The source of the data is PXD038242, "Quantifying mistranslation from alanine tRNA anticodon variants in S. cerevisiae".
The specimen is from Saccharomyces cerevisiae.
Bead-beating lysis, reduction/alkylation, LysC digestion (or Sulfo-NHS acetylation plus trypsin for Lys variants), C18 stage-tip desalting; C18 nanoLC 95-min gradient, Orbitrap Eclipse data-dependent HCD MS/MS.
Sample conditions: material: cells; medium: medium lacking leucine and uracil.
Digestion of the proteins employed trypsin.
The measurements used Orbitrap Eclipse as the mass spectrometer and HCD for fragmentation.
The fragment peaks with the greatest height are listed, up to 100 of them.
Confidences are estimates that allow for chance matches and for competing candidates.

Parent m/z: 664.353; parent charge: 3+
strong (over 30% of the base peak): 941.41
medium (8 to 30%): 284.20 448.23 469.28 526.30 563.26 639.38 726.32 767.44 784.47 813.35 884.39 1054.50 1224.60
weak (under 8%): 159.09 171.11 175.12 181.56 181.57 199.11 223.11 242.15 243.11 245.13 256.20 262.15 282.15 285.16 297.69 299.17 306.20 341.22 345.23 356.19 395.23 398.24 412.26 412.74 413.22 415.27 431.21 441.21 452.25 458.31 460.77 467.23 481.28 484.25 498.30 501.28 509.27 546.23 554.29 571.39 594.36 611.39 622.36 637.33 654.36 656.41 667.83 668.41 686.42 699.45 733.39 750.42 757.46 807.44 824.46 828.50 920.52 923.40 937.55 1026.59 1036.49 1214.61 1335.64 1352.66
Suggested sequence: IK(+42.01)NQIQK(+42.01)LGASYDWSR
How sure: fairly high
Other possibilities: none in contention
Modifications: acetylation on K2 and acetylation on K7; Elemental formula: C89H139N25O27; Calculated mass: 1990.0272 Da; Backbone bonds with an ion: 14 of 15; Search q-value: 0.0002; Order not fixed by the main ion series: I1-K2
Ion assignments: 175.12 [y1], 262.15 [y2], 448.23 [y3], 563.26 [y4], 726.32 [y5], 813.35 [y6], 884.39 [y7], 941.41 [y8], 1054.50 [y9], 1224.60 [y10], 1352.66 [y11], 284.20 [b2], 398.24 [b3], 526.30 [b4], 639.38 [b5], 767.44 [b6], 937.55 [b7], 469.28 [b7^2+], 245.13 [y2-17], 431.21 [y3-17], 546.23 [y4-17], 923.40 [y8-18], 1036.49 [y9-18], 1335.64 [y11-17], 667.83 [y11-18^2+], 509.27 [b4-17], 622.36 [b5-17], 750.42 [b6-17], 920.52 [b7-17], 460.77 [b7-17^2+], 256.20 [a2], 498.30 [a4], 611.39 [a5], 171.11 [internal LG], 242.15 [internal QI], 243.11 [internal NQ], 285.16 [internal K(+42.01)N], 299.17 [internal QK(+42.01)], 341.22 [internal K(+42.01)LG], 356.19 [internal NQI], 412.26 [internal IQK(+42.01)], 413.22 [internal K(+42.01)NQ], 484.25 [internal NQIQ], 159.09 [imm W]